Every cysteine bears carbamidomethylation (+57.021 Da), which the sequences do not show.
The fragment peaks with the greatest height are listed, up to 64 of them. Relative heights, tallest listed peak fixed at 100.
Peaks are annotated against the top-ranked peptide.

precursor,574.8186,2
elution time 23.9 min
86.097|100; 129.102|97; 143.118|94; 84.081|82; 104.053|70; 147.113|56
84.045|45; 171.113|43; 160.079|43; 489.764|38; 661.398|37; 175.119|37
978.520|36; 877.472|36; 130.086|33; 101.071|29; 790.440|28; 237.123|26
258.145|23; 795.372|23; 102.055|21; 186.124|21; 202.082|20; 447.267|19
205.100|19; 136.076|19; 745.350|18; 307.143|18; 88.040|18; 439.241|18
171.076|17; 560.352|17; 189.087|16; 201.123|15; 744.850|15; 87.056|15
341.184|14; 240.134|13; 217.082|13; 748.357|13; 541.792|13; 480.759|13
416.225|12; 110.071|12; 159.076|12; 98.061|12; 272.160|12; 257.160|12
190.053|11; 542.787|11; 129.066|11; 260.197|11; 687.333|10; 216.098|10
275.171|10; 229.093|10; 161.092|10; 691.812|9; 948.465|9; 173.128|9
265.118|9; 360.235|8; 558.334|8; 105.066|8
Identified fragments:
| m/z | ion |
|---|---|
| 84.045 | imm. E-H2O |
| 84.081 | imm. K-NH3 |
| 86.097 | imm. L/I |
| 102.055 | imm. E |
| 143.118 | a2+ |
| 171.113 | b2+ |
| 175.119 | y1+ |
| 240.134 | internal-ISG-H2O |
| 258.145 | internal-ISG |
| 272.160 | b3+ |
| 341.184 | b4-H2O+ |
| 360.235 | y3+ |
| 439.241 | y8++ |
| 447.267 | y4+ |
| 480.759 | y9-H2O++ |
| 489.764 | y9++ |
| 560.352 | y5+ |
| 661.398 | y6+ |
| 790.440 | y7+ |
| 877.472 | y8+ |
| 978.520 | y9+ |
Sequence: GITSETISGKR - confident, 99%
Molecular formula: C47H85N15O18
Calculated monoisotopic mass: 1147.6197 Da
Error: +2.6 ppm
Matched intensity: 47%
Backbone bonds with an ion: 8 of 10
Protein match: Plasminogen (PLG, A0A671V3J7)
Residues: 388-398
Species: Sparus aurata

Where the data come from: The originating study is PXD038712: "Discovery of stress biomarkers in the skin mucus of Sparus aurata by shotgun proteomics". Taxonomy: Sparus aurata. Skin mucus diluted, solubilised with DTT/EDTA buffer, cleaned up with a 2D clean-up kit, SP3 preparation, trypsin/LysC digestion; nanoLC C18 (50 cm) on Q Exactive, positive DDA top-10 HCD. Sample conditions: material: skin mucus; treatment: hypoxia. The digesting enzyme was trypsin. Note that the instrument was Q Exactive.